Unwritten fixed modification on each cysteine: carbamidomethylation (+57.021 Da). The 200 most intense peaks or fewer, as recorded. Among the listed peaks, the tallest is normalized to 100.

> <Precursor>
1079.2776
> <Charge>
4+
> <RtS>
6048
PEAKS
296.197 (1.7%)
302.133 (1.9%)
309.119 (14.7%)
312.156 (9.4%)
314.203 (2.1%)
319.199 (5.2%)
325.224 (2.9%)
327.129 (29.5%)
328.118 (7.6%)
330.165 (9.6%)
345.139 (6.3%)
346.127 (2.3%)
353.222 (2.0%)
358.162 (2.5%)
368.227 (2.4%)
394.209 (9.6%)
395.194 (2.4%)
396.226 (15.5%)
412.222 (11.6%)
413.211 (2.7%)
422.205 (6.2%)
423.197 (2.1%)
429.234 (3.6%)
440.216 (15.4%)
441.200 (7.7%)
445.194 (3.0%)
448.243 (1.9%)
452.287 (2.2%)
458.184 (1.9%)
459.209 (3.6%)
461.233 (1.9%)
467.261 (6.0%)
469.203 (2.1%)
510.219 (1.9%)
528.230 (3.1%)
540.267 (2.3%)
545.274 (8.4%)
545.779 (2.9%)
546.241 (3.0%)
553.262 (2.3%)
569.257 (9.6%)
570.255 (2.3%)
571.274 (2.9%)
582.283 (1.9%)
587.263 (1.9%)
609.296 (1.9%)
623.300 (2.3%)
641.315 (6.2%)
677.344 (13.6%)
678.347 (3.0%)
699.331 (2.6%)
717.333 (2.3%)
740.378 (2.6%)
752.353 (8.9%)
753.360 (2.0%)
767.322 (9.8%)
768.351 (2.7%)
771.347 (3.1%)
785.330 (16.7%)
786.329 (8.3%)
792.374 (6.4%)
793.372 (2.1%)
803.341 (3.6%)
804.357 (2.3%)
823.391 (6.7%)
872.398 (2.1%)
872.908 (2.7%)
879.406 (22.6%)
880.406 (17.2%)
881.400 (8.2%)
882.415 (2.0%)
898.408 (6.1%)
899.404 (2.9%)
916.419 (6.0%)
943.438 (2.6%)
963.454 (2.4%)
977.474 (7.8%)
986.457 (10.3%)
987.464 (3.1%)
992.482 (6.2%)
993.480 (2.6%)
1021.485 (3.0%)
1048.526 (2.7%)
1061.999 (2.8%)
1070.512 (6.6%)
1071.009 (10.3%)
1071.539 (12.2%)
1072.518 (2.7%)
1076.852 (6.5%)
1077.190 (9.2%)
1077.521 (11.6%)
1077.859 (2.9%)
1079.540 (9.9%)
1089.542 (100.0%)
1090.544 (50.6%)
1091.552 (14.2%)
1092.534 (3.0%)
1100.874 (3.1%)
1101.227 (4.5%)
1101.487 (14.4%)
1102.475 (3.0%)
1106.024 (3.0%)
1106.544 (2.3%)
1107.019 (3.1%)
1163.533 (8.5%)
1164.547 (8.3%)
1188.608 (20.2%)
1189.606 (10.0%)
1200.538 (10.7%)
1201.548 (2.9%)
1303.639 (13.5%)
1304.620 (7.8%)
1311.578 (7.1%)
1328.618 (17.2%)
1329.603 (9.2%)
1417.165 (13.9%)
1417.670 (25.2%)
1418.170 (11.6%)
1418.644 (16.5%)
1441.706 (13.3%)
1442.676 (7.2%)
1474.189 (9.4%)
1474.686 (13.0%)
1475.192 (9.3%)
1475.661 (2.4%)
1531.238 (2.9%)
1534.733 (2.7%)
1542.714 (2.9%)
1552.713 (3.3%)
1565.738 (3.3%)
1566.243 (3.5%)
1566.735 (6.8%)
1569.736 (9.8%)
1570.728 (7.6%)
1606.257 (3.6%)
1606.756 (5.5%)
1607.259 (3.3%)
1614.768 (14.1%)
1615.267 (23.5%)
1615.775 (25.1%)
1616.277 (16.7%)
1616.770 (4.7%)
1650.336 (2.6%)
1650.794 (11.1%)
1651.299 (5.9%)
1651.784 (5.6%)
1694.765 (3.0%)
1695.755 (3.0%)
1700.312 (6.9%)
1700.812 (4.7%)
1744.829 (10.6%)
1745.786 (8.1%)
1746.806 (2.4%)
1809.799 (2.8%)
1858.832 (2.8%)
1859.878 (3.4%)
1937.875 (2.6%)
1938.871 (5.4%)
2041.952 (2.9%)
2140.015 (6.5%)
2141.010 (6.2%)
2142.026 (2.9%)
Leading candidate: EQSLEDTIVAPAINPNQEIWKKDEFDDVPLSDTQETAK - 98%
Formula: C188H293N47O69 | Explained intensity: 61% | Cleavages seen: 22 of 37 | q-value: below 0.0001 | Protein: Mid-cell-anchored protein Z (mapZ, A0AAX1JZV0) | Protein positions: 120-157 | Species: Streptococcus mutans | Precursor neutral mass: 4313.081 Da | Residues whose order the peaks leave open: E1-S3, L4-E5, D6-T7, P11-I13, P15-K21, T33-Q34, T36-K38
Annotation:
  312.16 int. DVP
  319.20 y3+
  327.13 b3-H2O+
  328.12 b3-NH3+
  330.17 y6-H2O++
  345.14 b3+
  358.16 int. LED
  396.23 int. PAIN
  429.23 int. DTIV
  440.22 b4-H2O+
  441.20 b4-NH3+
  445.19 int. SLED
  448.24 y4+
  459.21 int. LEDT
  469.20 int. PNQE
  545.27 y10++
  545.78 y10++ 13C
  569.26 b5-H2O+
  570.26 b5-H2O+ 13C
  582.28 int. PNQEI
  587.26 b5+
  677.34 y6+
  678.35 y6+ 13C
  785.33 b7-H2O+
  786.33 b7-H2O+ 13C
  792.37 y7+
  793.37 y7+ 13C
  803.34 b7+
  879.41 y8+
  880.41 y8+ 13C
  898.41 b8-H2O+
  899.40 b8-H2O+ 13C
  916.42 b8+
  992.48 y9+
  993.48 y9+ 13C
  1071.54 y10-H2O+
  1072.52 y10-NH3+
  1076.85 y28+++
  1077.19 y28+++ 13C
  1077.52 y28+++ 13C2
  1077.86 y28+++ 13C3
  1089.54 y10+
  1090.54 y10+ 13C
  1091.55 y10+ 13C2
  1188.61 y11+
  1189.61 y11+ 13C
  1303.64 y12+
  1417.17 y24++
  1417.67 y24++ 13C
  1418.17 y24++ 13C2
  1418.64 y13+
  1474.19 y25++
  1474.69 y25++ 13C
  1475.19 y25++ 13C2
  1565.74 y14+
  1606.26 y28-NH3++
  1606.76 y28-NH3++ 13C
  1607.26 y28-NH3++ 13C2
  1614.77 y28++
  1615.27 y28++ 13C
  1615.78 y28++ 13C2
  1616.28 y28++ 13C3
  1650.34 y29++
  1694.77 y15+
  1695.76 y15+ 13C
  1809.80 y16+
  1937.88 y17+
  1938.87 y17+ 13C
Probable second peptide in the scan: SVDSSIQIQVDYAGSFGDAAK [z=2] - b3+ 302.13, y5+ 461.23, y8+ 752.35, y9+ 823.39, y10+ 986.46, y11+ 1101.49

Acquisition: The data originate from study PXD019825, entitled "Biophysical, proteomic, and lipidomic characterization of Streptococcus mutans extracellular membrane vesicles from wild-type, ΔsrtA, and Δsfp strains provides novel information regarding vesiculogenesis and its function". The sample is from Streptococcus mutans serotype C. Conditions of this sample: material: cytoplasmic membrane; medium: Terleckyj defined medium; genotype: srtA deletion. Proteolysis: trypsin. Note that the instrument was Q Exactive HF.